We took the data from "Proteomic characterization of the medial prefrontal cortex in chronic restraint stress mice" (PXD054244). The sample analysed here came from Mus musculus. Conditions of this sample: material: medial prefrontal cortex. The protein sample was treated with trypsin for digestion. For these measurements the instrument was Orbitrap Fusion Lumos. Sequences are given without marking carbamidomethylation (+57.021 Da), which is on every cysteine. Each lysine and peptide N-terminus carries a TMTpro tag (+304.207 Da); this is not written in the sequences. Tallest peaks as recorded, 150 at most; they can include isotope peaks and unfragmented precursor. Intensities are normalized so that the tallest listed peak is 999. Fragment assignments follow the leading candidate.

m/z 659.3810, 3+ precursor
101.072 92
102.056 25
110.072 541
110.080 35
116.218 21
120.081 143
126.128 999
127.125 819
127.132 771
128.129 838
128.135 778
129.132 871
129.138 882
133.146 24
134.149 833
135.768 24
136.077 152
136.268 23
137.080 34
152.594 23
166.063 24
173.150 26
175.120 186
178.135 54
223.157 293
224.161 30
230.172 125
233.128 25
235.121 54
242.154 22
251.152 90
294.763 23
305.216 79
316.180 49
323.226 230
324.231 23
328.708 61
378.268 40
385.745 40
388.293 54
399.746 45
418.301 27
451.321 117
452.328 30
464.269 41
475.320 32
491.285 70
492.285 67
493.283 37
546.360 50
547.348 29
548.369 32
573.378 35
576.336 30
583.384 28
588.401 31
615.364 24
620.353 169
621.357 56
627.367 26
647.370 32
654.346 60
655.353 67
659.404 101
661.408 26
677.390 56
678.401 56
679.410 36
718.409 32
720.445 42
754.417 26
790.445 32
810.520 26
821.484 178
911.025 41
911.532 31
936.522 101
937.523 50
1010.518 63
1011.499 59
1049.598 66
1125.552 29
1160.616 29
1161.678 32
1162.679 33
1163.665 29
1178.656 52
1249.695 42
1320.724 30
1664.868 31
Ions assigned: 175.120 y1, 573.378 y5, 720.445 y6, 821.484 y7, 936.522 y8, 1049.598 y9, 1178.656 y10, 1249.695 y11, 1320.724 y12, 328.708 b3++, 399.746 b5++, 464.269 b6++, 102.056 E immonium, 110.072 H immonium, 120.081 F immonium, 305.216 cleaved tag, 126.128 tag reporter, 127.125 tag reporter, 127.132 tag reporter, 128.129 tag reporter, 128.135 tag reporter, 129.132 tag reporter, 129.138 tag reporter, 133.146 tag reporter, 134.149 tag reporter, 937.523 y8 M+1
First choice: HITAAEIDTFVSLVR
Confidence: 0.99
Alternatives: none in contention
Elemental formula: C83[13C]7H147N21[15N]2O26 | Mass error: +7.5 ppm | Matched intensity: 72% | Taxon: Mus musculus | Neutral mass: 1975.121 Da